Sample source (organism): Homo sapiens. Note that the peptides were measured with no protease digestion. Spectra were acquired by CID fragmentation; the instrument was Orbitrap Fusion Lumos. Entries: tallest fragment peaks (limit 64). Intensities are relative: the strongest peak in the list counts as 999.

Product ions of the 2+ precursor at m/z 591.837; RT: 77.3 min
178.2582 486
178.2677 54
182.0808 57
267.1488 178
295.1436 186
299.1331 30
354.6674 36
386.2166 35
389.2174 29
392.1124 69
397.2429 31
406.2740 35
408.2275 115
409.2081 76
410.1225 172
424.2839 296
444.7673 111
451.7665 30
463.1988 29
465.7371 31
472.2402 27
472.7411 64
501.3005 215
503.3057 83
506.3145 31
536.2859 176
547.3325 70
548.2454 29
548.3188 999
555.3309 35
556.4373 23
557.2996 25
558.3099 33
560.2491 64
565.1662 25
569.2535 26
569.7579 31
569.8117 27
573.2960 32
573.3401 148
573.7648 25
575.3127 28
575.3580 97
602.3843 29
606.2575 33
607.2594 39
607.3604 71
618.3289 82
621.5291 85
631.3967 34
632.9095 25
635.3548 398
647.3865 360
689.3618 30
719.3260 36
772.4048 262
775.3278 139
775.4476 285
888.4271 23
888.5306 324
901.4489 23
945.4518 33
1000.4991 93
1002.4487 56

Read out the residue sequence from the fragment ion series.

The precursor sits at m/z 591.837 with charge 2+, so the neutral mass is 1181.659 Da.

y-ion ladder, read starting at the C-terminus, from H2O plus a proton (19.018):
y1 182.0808: +163.0630 = Y
y? 548.3188: +366.2380 = a gap of unknown composition
y? 647.3865: +99.0677 = V
y? 775.4476: +128.0611 = Q
y? 888.5306: +113.0830 = L/I
Step from the last y ion to MH+: 294.14 = possibly F + F

The b ladder begins at 1.007 (a proton) and is read from the N-terminus:
b2 295.1436: +294.1363 = possibly F + F
b3 408.2275: +113.0839 = L/I
b4 536.2859: +128.0584 = Q
b5 635.3548: +99.0689 = V

These singly charged ions give only part of the sequence: [gap 294.1363]LQV[gap 366.2380]Y. Mass does not tell L from I, so L stands for either.

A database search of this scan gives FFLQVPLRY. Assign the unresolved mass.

294.1363 Da is FF, whose residues add up to 294.137.
366.2380 Da is PLR, whose residues add up to 366.238.
Whole peptide: calculated 1181.660 Da, measured 1181.659.

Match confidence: almost certain, 99%
Assignments: y1 182.0808 | a2 267.1488 | b2 295.1436 | FLQ internal 389.2174 | b3 408.2275 | y7(2+) 444.7673 | b8(2+) 501.3005 | b4 536.2859 | y4 548.3188 | a5 607.3604 | b5-NH3 618.3289 | b5 635.3548 | y5 647.3865 | y6 775.4476 | y7 888.5306